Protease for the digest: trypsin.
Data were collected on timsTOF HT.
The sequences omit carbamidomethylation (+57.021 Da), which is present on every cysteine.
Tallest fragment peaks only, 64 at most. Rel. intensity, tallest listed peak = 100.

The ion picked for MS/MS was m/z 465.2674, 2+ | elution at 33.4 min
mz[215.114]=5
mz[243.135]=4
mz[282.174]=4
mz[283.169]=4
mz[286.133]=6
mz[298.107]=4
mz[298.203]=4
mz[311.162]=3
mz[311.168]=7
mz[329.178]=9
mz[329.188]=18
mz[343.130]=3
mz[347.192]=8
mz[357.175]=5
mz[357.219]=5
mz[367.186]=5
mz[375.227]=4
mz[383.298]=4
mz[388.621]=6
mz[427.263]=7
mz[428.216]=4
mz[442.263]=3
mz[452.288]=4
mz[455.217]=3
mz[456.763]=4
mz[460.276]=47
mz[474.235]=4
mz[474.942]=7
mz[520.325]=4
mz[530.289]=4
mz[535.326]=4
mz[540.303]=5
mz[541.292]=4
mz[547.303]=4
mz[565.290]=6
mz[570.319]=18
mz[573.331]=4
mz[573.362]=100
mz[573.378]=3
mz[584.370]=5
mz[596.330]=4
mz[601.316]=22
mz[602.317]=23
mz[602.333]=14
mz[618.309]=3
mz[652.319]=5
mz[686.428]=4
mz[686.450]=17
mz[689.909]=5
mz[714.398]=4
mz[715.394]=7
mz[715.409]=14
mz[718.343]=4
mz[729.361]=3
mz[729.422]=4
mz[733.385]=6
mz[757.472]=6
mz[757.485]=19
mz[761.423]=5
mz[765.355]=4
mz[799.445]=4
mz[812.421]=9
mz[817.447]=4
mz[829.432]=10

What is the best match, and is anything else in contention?
GDAILIEAK
Certainty: firm, 99%
Other contenders: none

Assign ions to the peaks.
329.178 [y3-H2O] | 347.192 [y3] | 357.175 [b4] | 442.263 [y4-H2O] | 456.763 [precursor-NH3++] | 460.276 [y4] | 573.362 [y5] | 686.450 [y6] | 757.485 [y7]

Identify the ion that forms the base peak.
The ion at m/z 573.362 is y5, corresponding to the last 5 residues (LIEAK), charge 1+.

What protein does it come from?
SHSP domain-containing protein (NEF87_001540, A0ABY6HP02), residues 57 to 65.

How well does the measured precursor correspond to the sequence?
The m/z should be 465.2687 in theory, so the error is -2.9 ppm.

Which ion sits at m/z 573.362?
It is y5 at m/z 573.362: the last 5 residues (LIEAK), charge 1+.